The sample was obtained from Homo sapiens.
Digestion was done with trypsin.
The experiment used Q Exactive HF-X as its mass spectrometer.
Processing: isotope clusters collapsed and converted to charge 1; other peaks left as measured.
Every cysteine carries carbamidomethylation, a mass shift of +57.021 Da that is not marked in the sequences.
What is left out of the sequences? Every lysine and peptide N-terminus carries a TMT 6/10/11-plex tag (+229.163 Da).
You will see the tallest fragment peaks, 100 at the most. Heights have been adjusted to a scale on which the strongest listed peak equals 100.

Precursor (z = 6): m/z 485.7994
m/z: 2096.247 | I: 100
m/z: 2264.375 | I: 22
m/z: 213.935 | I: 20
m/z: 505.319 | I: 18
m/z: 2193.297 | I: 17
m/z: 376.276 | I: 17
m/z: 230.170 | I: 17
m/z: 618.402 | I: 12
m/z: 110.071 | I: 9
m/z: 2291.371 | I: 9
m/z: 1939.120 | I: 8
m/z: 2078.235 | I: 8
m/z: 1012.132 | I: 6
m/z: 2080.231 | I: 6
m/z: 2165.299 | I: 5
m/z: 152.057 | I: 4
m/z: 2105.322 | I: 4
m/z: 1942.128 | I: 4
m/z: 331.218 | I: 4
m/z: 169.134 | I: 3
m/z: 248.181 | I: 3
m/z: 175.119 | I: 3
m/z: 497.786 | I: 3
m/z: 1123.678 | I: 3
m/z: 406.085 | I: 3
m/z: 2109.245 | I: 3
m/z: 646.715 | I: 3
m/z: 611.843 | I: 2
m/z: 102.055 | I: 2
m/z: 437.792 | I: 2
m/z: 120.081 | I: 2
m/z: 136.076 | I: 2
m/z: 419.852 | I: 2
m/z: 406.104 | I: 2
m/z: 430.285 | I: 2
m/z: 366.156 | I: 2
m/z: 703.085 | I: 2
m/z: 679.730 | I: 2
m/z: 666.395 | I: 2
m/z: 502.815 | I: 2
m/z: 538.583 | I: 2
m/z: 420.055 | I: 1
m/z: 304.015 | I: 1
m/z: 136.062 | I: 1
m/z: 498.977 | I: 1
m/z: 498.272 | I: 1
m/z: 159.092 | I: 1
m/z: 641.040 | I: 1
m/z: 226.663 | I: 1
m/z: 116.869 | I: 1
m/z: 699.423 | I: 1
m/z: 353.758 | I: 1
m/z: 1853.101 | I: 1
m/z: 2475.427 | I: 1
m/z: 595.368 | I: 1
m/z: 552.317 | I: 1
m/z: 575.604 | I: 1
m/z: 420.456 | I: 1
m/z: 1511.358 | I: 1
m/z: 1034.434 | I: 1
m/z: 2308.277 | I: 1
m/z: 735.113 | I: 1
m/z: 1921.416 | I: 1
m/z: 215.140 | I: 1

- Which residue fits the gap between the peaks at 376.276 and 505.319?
  Subtraction gives 129.043, which matches the residue mass of glutamate (E) (129.043).

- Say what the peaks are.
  [(2096.25, "b12"), (505.32, "y2"), (2193.30, "b13"), (376.28, "y1"), (230.17, "cleaved tag"), (618.40, "y3"), (110.07, "Imm-H"), (2078.24, "b12-H2O"), (2165.30, "a13"), (331.22, "b1"), (102.06, "Imm-E"), (437.79, "b4(2+)"), (430.29, "b2"), (498.98, "b9(3+)"), (699.42, "b12(3+)")]

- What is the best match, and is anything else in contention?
  TVSKEVVRHEKDPVLEK, 99%

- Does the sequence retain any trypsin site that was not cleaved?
  3, after K4, R8 and K11.

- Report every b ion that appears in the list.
  b1, b2, b4, b9, b12 and b13.

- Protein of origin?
  Envoplakin (EVPL, Q92817), residues 1312 to 1328.

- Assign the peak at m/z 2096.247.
  The ion b12 accounts for m/z 2096.247: the first 12 residues (TVSKEVVRHEKD), charge 1+.